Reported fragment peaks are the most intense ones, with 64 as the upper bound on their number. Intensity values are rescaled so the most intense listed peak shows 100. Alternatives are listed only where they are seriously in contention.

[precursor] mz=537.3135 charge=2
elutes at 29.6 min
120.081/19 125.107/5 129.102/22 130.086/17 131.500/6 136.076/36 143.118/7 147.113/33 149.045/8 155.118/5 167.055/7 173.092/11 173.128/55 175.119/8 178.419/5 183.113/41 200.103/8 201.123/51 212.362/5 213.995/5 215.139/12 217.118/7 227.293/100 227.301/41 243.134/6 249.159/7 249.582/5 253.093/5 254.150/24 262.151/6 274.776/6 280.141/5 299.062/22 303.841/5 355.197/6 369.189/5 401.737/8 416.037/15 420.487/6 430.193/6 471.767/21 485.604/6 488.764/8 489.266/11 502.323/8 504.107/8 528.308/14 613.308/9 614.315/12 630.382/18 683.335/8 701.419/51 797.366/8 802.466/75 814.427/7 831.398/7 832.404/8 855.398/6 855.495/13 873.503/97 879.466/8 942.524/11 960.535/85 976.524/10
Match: LSATAQEIIK [firm]
Monoisotopic mass: 1072.6128 Da
Bond coverage: 8 of 9
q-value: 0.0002
Protein match: Apolipoprotein B-100 (APOB, P04114)
Species: Homo sapiens
Measured neutral mass: 1072.612 Da
Residues whose order the peaks leave open: E7-I8
Interpreted peaks: y8 at 873.503, y9 at 960.535, y7 at 802.466, a2 at 173.128, y6 at 701.419, b2 at 201.123, b2-H2O at 183.113, y1 at 147.113, b3-H2O at 254.150, y1-H2O at 129.102, y9-H2O^2 at 471.767, y5 at 630.382, y1-NH3 at 130.086, parent-H2O^2 at 528.308, y8-H2O at 855.495, int EI-CO at 215.139, int AT at 173.092, y9-H2O at 942.524, y7^2 at 401.737, int AQ at 200.103, y4 at 502.323, b7-H2O at 683.335, b8 at 814.427, int TAQE at 430.193, b4-H2O at 355.197, int EI at 243.134

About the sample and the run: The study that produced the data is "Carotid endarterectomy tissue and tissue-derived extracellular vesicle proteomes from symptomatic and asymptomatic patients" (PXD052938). Sample from Homo sapiens. Proteins were digested with trypsin. Fragment spectra were generated by HCD and measured on Orbitrap Exploris 480.